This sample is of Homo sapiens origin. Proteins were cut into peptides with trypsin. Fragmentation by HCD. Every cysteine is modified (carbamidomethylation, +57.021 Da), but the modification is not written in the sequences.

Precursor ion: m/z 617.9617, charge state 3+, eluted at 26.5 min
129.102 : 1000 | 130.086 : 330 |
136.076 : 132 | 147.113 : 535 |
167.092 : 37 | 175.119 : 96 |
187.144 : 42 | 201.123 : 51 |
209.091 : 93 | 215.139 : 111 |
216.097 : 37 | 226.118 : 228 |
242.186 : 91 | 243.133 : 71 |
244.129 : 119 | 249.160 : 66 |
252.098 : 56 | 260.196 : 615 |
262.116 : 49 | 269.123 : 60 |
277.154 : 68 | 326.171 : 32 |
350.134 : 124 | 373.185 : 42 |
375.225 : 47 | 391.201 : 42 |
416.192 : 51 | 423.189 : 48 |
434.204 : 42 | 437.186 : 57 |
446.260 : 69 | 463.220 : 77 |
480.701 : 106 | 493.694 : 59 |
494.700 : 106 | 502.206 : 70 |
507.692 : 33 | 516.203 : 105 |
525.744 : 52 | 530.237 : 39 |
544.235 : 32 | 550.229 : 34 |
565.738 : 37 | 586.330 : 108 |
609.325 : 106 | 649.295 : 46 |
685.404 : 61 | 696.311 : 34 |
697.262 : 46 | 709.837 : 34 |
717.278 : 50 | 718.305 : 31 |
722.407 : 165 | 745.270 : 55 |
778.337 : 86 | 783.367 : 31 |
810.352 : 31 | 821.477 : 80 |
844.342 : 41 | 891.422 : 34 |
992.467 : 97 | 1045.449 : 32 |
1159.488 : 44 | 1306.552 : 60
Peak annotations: 129.102 (y1-18), 130.086 (y1-17), 136.076 (Y immonium), 147.113 (y1), 209.091 (b3-17^2), 242.186 (y2-18), 249.160 (int LY-28), 260.196 (y2), 262.116 (int FN), 269.123 (b2-18), 277.154 (int LY), 350.134 (int YAD), 375.225 (y3), 416.192 (b3-18), 434.204 (b3), 446.260 (y4), 463.220 (int LYAD), 507.692 (b8-17^2), 516.203 (b8^2), 530.237 (b4-18), 565.738 (b9^2), 609.325 (y5), 709.837 (y12^2), 722.407 (y6), 783.367 (y13^2), 821.477 (y7)
Peptide call: (+43.01)-DKFNECGHVLYADIK, 0.99
Calculated monoisotopic mass: 1850.8621 Da | Matched intensity: 63% | Backbone bonds with an ion: 9 of 14 | Species: Homo sapiens | Precursor neutral mass: 1850.863 Da | Stretches of unproven order: D1-K2, N4-H8